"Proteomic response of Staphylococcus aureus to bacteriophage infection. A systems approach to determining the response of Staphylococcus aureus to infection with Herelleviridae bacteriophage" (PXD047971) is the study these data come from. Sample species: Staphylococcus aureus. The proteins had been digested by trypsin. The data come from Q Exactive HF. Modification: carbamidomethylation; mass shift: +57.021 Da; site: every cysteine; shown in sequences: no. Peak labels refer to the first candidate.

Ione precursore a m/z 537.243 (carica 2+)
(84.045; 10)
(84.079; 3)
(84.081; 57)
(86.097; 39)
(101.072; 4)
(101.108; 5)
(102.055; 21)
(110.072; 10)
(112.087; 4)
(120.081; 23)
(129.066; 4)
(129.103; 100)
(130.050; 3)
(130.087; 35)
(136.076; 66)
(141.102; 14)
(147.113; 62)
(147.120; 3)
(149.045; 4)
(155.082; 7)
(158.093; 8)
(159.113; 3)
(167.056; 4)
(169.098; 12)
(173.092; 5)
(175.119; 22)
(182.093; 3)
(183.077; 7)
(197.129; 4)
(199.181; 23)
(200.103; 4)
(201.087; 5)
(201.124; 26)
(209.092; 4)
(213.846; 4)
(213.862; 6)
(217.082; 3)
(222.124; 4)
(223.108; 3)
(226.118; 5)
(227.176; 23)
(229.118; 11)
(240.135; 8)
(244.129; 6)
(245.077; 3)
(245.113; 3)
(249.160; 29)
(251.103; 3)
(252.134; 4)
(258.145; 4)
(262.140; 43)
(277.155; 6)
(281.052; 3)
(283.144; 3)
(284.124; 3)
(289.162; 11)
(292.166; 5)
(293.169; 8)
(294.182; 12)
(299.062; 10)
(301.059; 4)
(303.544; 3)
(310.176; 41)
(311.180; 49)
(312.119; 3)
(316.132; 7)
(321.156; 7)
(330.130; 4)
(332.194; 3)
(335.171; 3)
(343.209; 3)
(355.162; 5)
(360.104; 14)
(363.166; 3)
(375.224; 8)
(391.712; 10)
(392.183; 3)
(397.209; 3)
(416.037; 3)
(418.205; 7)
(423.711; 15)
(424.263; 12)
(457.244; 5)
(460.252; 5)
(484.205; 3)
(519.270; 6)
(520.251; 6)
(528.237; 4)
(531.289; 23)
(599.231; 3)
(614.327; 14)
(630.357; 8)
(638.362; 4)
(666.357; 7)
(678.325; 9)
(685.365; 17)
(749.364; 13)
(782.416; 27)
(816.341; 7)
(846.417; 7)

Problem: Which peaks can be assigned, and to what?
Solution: 147.113 [y(1) +K], 294.182 [y(2) +F], 457.244 [y(3) +Y], 816.341 [y(6) +DED], 258.145 [b(2) +EK], 129.103 [y(1)-H2O], 130.087 [y(1)-NH3], 277.155 [y(2)-NH3], 240.135 [b(2)-H2O], 355.162 [b(3)-H2O], 484.205 [b(4)-H2O], 599.231 [b(5)-H2O], 102.055 [a(1)], 528.237 [prec-H2O++], 360.104 [internal-DED], 84.045 [imm(E-H2O)], 84.081 [imm(K-NH3)], 101.108 [imm(K)], 120.081 [imm(F)], 136.076 [imm(Y)]

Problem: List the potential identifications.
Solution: EKDEDYFK
Probability: 95%
Likely also present: VEPAM[+15.9949]IENR/2 at m/z 537.77, with 175.119 [y(1)], 229.118 [b(2)], 289.162 [y(2)], 397.209 [b(4)], 418.205 [y(3)], 531.289 [y(4)], 678.325 [y(5)], 749.364 [y(6)], 846.417 [y(7)]